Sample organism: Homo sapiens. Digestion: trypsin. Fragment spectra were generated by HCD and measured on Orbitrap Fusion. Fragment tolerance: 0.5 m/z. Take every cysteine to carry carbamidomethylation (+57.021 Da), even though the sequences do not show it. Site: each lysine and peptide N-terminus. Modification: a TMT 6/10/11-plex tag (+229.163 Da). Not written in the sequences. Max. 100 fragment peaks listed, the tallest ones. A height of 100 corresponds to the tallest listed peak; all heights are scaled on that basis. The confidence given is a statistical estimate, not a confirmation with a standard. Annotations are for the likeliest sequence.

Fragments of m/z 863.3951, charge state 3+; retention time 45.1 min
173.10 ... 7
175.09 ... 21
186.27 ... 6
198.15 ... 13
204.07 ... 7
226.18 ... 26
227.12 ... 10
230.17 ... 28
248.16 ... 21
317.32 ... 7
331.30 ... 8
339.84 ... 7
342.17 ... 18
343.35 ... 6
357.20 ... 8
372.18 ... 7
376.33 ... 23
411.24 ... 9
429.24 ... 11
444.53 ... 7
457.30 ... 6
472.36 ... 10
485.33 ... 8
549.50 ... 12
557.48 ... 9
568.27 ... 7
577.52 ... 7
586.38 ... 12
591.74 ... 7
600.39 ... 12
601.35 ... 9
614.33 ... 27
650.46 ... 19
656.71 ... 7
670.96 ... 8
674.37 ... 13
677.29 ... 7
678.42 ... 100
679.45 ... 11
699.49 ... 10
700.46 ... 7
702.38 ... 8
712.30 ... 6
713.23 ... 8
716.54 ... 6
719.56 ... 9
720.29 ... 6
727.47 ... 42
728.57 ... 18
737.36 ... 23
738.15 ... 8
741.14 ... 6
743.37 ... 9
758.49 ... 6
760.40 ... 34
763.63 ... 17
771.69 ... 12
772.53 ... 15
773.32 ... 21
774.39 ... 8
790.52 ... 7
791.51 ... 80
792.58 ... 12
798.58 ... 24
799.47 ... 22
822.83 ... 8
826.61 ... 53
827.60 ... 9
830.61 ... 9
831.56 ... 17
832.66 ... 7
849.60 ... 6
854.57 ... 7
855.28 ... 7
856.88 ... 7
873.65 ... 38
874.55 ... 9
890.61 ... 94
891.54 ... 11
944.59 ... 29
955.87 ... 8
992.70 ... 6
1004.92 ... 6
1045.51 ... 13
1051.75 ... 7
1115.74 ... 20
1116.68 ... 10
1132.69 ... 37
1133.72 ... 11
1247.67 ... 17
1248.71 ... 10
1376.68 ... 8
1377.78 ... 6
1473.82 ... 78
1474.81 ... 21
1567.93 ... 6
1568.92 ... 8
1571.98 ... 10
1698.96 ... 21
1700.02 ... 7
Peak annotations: 317.32 = a1+; 339.84 = b4++; 472.36 = y3+; 549.50 = b3+; 600.39 = y4+; 650.46 = a4+; 678.42 = b4+; 679.45 = b4+ M+1; 737.36 = y12++; 760.40 = y5+; 763.63 = b12-H2O++ or a5+; 772.53 = b12++; 791.51 = b5+; 792.58 = b5+ M+1; 849.60 = b14-H2O++; 873.65 = y6+; 874.55 = y6+ M+1; 890.61 = b6+; 891.54 = b6+ M+1; 944.59 = y7+; 1045.51 = y8+; 1115.74 = b8+; 1116.68 = b8+ M+1; 1132.69 = y9+; 1133.72 = y9+ M+1; 1247.67 = y10+; 1248.71 = y10+ M+1; 1376.68 = y11+; 1377.78 = y11+ M+1; 1473.82 = y12+; 1474.81 = y12+ M+1; 1698.96 = y14+; 1700.02 = y14+ M+1
Top hit: DGM(ox)ELVPQPEDSTAICQCHR
Est. probability: 99%
PTMs: oxidation on M3
Calculated monoisotopic mass: 2587.1668 Da
Precursor error: -1.3 ppm
Backbone bonds with an ion: 14 of 19
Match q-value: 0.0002
Observed mass: 2587.163 Da